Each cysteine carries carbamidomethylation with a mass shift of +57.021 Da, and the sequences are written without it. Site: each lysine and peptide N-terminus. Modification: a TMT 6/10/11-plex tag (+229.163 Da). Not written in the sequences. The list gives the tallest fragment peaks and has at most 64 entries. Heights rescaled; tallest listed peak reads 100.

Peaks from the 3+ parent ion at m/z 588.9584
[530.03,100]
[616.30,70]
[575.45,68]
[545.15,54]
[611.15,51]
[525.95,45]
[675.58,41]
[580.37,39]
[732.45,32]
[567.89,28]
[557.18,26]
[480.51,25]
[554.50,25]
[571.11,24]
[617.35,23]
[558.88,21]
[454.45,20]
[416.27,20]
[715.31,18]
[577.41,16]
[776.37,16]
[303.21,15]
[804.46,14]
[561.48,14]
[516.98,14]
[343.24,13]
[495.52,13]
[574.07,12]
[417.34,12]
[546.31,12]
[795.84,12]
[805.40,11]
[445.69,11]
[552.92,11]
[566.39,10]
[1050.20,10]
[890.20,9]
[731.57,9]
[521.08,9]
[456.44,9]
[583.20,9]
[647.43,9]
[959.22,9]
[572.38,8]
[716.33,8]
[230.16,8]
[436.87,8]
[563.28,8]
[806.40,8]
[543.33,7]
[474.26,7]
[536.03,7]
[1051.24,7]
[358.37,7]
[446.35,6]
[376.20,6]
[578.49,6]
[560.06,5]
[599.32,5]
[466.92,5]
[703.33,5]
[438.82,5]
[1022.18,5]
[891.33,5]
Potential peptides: {"LSCGEGGCVAELQR": "99%"}
Mass error: +2.1 ppm; Intensity explained: 48%; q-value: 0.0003; Stretches of unproven order: S2-G4
Annotated peaks: y2 = 303.21, y3 = 416.27, y4 = 545.15, y5 = 616.30, y6 = 715.31, y6(2+) = 358.37, y8(2+) = 466.92, y9(2+) = 495.52, b1 = 343.24, b4 = 647.43, b5 = 776.37, b7(2+) = 445.69, b8(2+) = 525.95, b9(2+) = 575.45, b10(2+) = 611.15, b11(2+) = 675.58, b13(2+) = 795.84, y5-17 = 599.32, b3-18 = 572.38, b7-18(2+) = 436.87, b9-18(2+) = 566.39, precursor-18(3+) = 583.20, y4 isotope = 546.31, y5 isotope = 617.35, y6 isotope = 716.33

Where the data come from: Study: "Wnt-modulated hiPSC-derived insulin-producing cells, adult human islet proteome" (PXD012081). Sample source (organism): Homo sapiens. Sample details: run type: fraction series; material: hiPSC-derived pancreatic endocrine cells and adult pancreatic islets (mixed in TMT pool); extract: basic pH reversed-phase peptide fraction. Enzymatic digestion was performed using trypsin. Acquisition: CID on Orbitrap Fusion. MS2 resolution: low (0.5 m/z tolerance).